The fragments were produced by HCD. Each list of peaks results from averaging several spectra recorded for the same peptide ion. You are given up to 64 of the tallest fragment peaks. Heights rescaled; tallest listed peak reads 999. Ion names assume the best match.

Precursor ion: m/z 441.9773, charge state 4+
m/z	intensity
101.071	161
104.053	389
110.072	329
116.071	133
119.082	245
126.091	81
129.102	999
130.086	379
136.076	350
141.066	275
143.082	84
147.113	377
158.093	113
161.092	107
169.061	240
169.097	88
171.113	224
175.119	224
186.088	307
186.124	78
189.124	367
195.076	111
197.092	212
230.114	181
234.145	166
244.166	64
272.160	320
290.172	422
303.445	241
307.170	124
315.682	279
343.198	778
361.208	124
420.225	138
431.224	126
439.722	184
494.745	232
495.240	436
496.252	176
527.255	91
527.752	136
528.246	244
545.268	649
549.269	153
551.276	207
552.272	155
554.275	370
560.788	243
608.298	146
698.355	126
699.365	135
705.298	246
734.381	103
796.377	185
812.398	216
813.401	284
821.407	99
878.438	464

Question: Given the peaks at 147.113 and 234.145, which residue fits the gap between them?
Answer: They sit 87.032 apart, and that matches serine (S) (residue mass 87.032).

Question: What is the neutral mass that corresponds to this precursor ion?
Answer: The calculation (m/z − 1.00728) × 4 returns 1763.880 Da.

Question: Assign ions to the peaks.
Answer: 147.113: y1, 234.145: y2, 420.225: y3, 549.269: y4, 734.381: y6, 821.407: y7, 878.438: y8, 439.722: y8^2+, 554.275: y10^2+, 431.224: b4, 545.268: b5, 129.102: y1-H2O, 130.086: y1-NH3, 494.745: y9-H2O^2+, 495.240: y9-NH3^2+, 527.255: b5-H2O, 528.246: b5-NH3, 161.092: a2, 343.198: ITQ internal, 101.071: imm Q

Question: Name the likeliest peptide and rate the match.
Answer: STKNNITQGSGKEWSK
Match probability: 0.99
Other possibilities: none

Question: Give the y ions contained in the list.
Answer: y1, y2, y3, y4, y6, y7, y8 and y10.